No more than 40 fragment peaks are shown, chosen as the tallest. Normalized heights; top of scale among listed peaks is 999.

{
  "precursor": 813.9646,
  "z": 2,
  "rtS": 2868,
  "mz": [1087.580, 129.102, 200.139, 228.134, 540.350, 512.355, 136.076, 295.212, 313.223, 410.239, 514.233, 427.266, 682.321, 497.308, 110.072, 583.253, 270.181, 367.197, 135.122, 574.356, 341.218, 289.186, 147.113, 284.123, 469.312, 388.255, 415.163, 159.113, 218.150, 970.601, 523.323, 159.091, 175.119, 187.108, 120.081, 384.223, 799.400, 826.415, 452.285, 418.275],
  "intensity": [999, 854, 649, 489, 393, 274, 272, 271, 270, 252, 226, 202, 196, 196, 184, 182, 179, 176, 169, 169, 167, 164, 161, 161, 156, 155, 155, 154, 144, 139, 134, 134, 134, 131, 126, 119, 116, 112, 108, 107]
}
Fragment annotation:
  147.113 y1 +K
  218.150 y2 +A
  289.186 y3 +A
  388.255 y4 +V
  574.356 y6 +SV
  1087.580 y11
  200.139 b2 +AK
  313.223 b3 +I
  427.266 b4 +N
  540.350 b5 +I
  129.102 y1-H2O
  295.212 b3-H2O
  410.239 b4-NH3
  523.323 b5-NH3
  512.355 a5
  159.113 internal-VS-CO
  187.108 internal-VS
  228.134 internal-IN
  270.181 internal-VVA
  284.123 internal-PAD
  341.218 internal-INI
  415.163 internal-PADM
  469.312 internal-KINI
  514.233 internal-PADMV
Leading candidate: AKINIPADMVSVVAAK
Probability: 0.99
Mods: none
Molecular formula: C72H127N19O21S
Calculated mass: 1625.9175 Da
Precursor error: -1.7 ppm
Backbone bonds with an ion: 9 of 15
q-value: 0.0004
Protein match: Nebulin (Neb, A0A571BF58)
Protein positions: 5021-5036
Precursor neutral mass: 1625.915 Da
Order taken from the database: A1-K2, P6-V10, S11-V12

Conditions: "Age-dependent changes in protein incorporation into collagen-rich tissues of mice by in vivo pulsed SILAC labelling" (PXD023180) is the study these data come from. The material is from Mus musculus. Recorded for this sample: treatment: pulsed SILAC heavy lysine diet. Peptides were produced with trypsin as the protease. Method used for fragmentation: HCD.